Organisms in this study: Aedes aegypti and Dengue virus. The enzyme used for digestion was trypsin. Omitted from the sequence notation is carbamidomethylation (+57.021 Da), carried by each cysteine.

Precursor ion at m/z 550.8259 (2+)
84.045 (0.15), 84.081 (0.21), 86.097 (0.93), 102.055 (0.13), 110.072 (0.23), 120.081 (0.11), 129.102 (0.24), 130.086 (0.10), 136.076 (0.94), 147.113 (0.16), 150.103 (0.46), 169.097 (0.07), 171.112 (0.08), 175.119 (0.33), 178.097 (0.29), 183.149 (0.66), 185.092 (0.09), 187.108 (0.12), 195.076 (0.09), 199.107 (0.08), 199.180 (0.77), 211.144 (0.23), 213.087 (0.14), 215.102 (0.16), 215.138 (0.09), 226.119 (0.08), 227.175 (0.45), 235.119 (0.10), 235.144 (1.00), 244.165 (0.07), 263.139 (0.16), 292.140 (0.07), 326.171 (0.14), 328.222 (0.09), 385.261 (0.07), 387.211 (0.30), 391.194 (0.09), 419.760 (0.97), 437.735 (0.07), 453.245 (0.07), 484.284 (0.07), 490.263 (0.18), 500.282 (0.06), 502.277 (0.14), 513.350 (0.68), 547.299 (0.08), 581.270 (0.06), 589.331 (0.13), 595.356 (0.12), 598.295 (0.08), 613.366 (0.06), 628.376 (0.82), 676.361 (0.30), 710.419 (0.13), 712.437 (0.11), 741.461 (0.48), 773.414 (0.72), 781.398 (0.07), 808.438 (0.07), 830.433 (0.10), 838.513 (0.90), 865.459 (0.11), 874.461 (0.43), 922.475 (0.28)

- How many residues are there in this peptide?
  It contains 9 residues.

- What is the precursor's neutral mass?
  In daltons, 1099.637, from (m/z − 1.00728) × 2.

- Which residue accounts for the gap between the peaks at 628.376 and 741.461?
  The gap comes to 113.085. The residue that fits is leucine or isoleucine (L/I), residue mass 113.084.

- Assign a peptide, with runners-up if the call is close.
  - YVPLDLRPK (firm, 99%)

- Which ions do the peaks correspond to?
  84.081 is imm K-NH3 | 86.097 is imm L/I | 129.102 is y1-H2O | 130.086 is y1-NH3 | 136.076 is imm Y | 147.113 is y1 | 183.149 is int PL-CO | 211.144 is int PL | 235.144 is a2 | 244.165 is y2 | 263.139 is b2 | 326.171 is int PLD | 419.760 is y7++ | 513.350 is y4 | 595.356 is int PLDLR | 628.376 is y5 | 741.461 is y6 | 838.513 is y7

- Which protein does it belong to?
  Large ribosomal subunit protein uL29 (AaeL_AAEL005629, Q0IFF0, Aedes aegypti), residues 78 to 86.